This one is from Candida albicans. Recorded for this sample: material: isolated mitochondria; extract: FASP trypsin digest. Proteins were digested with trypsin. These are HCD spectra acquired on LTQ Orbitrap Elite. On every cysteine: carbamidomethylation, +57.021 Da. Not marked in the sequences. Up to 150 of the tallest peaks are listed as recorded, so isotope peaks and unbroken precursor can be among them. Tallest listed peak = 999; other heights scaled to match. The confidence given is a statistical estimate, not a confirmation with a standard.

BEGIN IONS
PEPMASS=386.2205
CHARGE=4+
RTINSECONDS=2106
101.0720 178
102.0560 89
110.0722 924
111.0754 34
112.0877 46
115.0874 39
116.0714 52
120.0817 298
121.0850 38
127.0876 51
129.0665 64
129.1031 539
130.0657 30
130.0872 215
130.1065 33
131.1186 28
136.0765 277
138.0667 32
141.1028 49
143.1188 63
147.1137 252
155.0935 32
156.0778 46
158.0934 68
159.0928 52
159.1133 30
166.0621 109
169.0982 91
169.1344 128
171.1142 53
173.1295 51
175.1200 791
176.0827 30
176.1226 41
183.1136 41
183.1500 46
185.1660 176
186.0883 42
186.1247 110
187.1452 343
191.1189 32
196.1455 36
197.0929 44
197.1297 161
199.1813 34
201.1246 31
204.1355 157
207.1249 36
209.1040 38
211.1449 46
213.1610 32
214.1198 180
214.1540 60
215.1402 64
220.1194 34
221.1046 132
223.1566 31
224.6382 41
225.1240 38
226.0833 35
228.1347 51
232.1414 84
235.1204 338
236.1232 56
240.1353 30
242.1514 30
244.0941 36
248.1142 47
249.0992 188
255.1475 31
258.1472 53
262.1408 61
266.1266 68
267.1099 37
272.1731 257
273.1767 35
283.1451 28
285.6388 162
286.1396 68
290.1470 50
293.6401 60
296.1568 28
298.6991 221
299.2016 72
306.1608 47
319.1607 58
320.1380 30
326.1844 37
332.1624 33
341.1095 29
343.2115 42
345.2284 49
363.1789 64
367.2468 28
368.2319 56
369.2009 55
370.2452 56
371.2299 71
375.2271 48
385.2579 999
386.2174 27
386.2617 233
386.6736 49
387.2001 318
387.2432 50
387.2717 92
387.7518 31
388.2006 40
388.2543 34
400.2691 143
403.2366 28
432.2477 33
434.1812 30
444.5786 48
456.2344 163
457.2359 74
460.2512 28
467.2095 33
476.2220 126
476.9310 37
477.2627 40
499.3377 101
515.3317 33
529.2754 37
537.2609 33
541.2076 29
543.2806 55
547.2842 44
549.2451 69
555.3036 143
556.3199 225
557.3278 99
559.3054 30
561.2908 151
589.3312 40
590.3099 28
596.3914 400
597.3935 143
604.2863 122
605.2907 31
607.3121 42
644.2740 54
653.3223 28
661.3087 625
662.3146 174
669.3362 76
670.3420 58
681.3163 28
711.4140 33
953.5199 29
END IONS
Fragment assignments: y1 = 175.1200, y2 = 272.1731, y3 = 400.2691, y4 = 499.3377, y5 = 596.3914, y5^2 = 298.6991, y6 = 711.4140, y8 = 953.5199, y8^2 = 477.2627, y11^3 = 444.5786, y12^3 = 476.9310, b2 = 211.1449, y1-17 = 158.0934, y2-17 = 255.1475, a2 = 183.1500, internal PHQ = 363.1789, internal PHQIN = 590.3099, Imm-Q = 101.0720, Imm-H = 110.0722, Imm-R-17 = 112.0877, Imm-H isotope = 111.0754, y1 isotope = 176.1226, y2 isotope = 273.1767, y5^2 isotope = 299.2016, y5 isotope = 597.3935
ID: LPHQINQDPVKPR
Match confidence: near certain, 99%
Elemental formula: C68H112N22O19
Monoisotopic mass: 1540.8474 Da
Precursor error: +3.6 ppm
Matched intensity: 25%
Bond coverage: 9 of 12
Protein match: Uncharacterized protein (CAALFM_C404300CA, Q59P99)
Precursor neutral mass: 1540.853 Da